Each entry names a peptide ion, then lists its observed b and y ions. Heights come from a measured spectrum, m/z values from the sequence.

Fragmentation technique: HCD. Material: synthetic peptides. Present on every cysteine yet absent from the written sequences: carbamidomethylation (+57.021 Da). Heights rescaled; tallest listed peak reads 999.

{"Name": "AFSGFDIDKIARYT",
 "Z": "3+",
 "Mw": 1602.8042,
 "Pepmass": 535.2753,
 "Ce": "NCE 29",
 "ms2": [[219.113,111,"b2"],[220.119,10,"y3^2"],[283.129,7,"y2"],[306.145,15,"b3"],[312.179,2,"y5^2"],[376.227,16,"y6^2"],[433.740,11,"y7^2"],[439.230,16,"y3"],[490.282,30,"y8^2"],[510.267,71,"y4"],[547.796,46,"y9^2"],[621.330,50,"y10^2"],[623.351,62,"y5"],[649.841,158,"y11^2"],[693.357,999,"y12^2"],[751.446,50,"y6"],[766.891,57,"y13^2"],[866.473,73,"y7"],[979.557,23,"y8"],[1094.584,21,"y9"]]}

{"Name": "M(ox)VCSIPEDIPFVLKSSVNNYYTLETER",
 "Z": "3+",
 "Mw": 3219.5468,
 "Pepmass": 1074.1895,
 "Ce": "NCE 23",
 "ms2": [[175.119,74,"y1"],[247.111,192,"b2"],[407.142,343,"b3"],[494.174,114,"b4"],[607.258,206,"b5"],[1080.552,116,"y18^2"],[1137.094,62,"y19^2"],[1307.655,999,"y22^2"],[1364.197,43,"y23^2"],[1407.714,119,"y24^2"],[1487.729,65,"y25^2"],[1575.729,54,"y13"]]}

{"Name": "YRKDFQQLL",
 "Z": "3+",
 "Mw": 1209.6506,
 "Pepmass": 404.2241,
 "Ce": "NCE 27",
 "ms2": [[132.102,999,"y1"],[245.186,117,"y2"],[320.172,117,"b2"],[355.685,41,"b5^2"],[419.714,460,"b6^2"],[483.743,356,"b7^2"],[540.285,174,"b8^2"],[563.294,142,"b4"],[648.372,52,"y5"],[838.421,191,"b6"],[966.479,87,"b7"]]}

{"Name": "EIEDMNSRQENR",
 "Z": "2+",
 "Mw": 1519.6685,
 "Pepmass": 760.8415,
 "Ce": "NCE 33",
 "ms2": [[175.119,179,"y1"],[243.134,76,"b2"],[289.162,306,"y2"],[517.743,999,"y8^2"],[546.263,83,"y4"],[575.257,223,"y9^2"],[696.320,164,"y11^2"],[1232.521,180,"b10"]]}

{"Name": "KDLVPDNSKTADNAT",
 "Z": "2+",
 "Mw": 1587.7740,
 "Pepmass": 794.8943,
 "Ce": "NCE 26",
 "ms2": [[120.066,8,"y1"],[191.103,12,"y2"],[244.129,328,"b2"],[305.146,21,"y3"],[357.213,122,"b3"],[420.173,10,"y4"],[456.282,999,"b4"],[491.210,8,"y5"],[553.334,18,"b5"],[567.257,29,"y11^2"],[585.312,11,"b11^2"],[592.257,17,"y6"],[616.791,8,"y12^2"],[642.825,97,"b12^2"],[668.361,58,"b6"],[699.847,65,"b13^2"],[720.352,24,"y7"],[735.365,156,"b14^2"],[782.404,18,"b7"],[807.384,22,"y8"],[869.436,16,"b8"],[921.427,58,"y9"],[1036.454,22,"y10"],[1133.507,836,"y11"],[1169.616,19,"b11"],[1232.575,35,"y12"],[1284.643,27,"b12"],[1345.659,17,"y13"]]}

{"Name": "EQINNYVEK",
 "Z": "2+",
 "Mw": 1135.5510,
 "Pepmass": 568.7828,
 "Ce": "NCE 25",
 "ms2": [[147.113,221,"y1"],[258.108,320,"b2"],[276.155,443,"y2"],[371.193,35,"b3"],[375.224,273,"y3"],[383.690,9,"y6^2"],[440.232,184,"y7^2"],[485.235,6,"b4"],[504.261,42,"y8^2"],[538.287,230,"y4"],[652.330,310,"y5"],[762.342,25,"b6"],[766.373,999,"y6"],[879.457,758,"y7"]]}

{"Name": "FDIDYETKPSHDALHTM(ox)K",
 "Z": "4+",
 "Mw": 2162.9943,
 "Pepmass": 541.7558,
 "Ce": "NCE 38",
 "ms2": [[147.113,513,"y1"],[263.103,999,"b2"],[266.631,98,"y4^2"],[294.148,304,"y2"],[323.173,151,"y5^2"],[395.196,488,"y3"],[484.735,285,"y8^2"],[491.214,72,"b4"],[504.249,118,"y13^3"],[528.251,184,"y9^2"],[532.255,548,"y4"],[558.603,151,"y14^3"],[576.777,831,"y10^2"],[596.946,74,"y15^3"],[640.824,185,"y11^2"],[645.339,211,"y5"],[691.348,361,"y12^2"],[716.376,295,"y6"],[755.870,259,"y13^2"],[831.403,322,"y7"],[837.401,223,"y14^2"],[894.915,320,"y15^2"],[968.462,123,"y8"],[1152.547,679,"y10"]]}

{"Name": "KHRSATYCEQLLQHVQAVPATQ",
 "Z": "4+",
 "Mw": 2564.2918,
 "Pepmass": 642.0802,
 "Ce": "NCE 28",
 "ms2": [[147.076,999,"y1"],[248.124,224,"y2"],[416.214,84,"y4"],[422.725,24,"b7^2"],[502.740,28,"b8^2"],[567.261,36,"b9^2"],[580.331,27,"b5"],[584.958,54,"b14^3"],[617.981,69,"b15^3"],[631.291,72,"b10^2"],[660.667,274,"b16^3"],[684.346,626,"b17^3"],[687.833,58,"b11^2"],[717.369,219,"b18^3"],[744.375,32,"b12^2"],[767.387,32,"y20^3"],[807.081,66,"b21^3"],[808.404,85,"b13^2"],[813.073,41,"y21^3"],[876.934,53,"b14^2"],[926.468,73,"b15^2"],[990.497,72,"b16^2"],[1026.016,215,"b17^2"],[1075.550,379,"b18^2"],[1159.595,45,"b20^2"]]}